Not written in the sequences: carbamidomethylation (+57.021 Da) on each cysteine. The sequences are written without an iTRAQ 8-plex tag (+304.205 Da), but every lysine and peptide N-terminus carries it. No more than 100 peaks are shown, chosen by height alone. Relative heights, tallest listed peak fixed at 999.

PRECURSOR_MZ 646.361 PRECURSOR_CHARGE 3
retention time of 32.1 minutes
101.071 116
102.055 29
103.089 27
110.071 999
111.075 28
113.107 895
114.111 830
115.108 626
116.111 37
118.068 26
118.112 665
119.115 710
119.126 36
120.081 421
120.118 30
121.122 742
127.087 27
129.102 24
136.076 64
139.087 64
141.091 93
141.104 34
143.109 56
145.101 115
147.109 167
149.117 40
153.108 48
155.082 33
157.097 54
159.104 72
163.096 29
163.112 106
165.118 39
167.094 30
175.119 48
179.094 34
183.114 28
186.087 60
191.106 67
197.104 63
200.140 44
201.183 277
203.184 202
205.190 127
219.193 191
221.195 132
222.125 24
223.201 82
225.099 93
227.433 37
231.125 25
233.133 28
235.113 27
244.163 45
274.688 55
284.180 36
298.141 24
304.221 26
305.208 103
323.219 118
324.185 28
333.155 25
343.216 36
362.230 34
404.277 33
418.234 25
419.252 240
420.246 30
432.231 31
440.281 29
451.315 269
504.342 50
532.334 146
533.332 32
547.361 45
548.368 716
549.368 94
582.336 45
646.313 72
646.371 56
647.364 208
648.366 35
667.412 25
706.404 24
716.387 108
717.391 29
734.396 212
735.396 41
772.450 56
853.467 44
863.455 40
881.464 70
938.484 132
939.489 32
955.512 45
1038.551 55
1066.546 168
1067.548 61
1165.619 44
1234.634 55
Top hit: NIDSFGQVSHPK (0.99)
PTMs: only the fixed ones; Molecular formula: C72[13C]14H137N23[15N]2O25; Cleavages seen: 10 of 11; Protein: Spermatosis associated serine rich 2 (SPATS2, A0A452G9A8); Residues: 345-356; Observed mass: 1936.061 Da
Assignments:
101.071  Q immonium
110.071  H immonium
111.075  H immonium M+1
113.107  reporter ion
114.111  reporter ion
115.108  reporter ion
116.111  reporter ion
118.112  reporter ion
119.115  reporter ion
120.118  reporter ion
121.122  reporter ion
186.087  internal GQ
197.104  internal SH-CO
225.099  internal SH
274.688  y2(2+)
305.208  whole tag
333.155  internal FGQ
343.216  y3(2+)
419.252  b1
451.315  y1
504.342  a2
532.334  b2
548.368  y2
549.368  y2 M+1
667.412  y3-H2O
706.404  a4
716.387  b4-H2O
717.391  b4-H2O M+1
734.396  b4
735.396  b4 M+1
772.450  y4
853.467  a5
863.455  b5-H2O
881.464  b5
938.484  b6
939.489  b6 M+1
1038.551  a7
1066.546  b7
1067.548  b7 M+1
1165.619  b8
1234.634  b9-H2O

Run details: organism=Capra hircus. Recorded for this sample: strain: Anhui white goat; material: ovary; itraq mix: prepubertal and pubertal ovaries. Proteins were cut into peptides with trypsin. Instrument used: Q Exactive HF.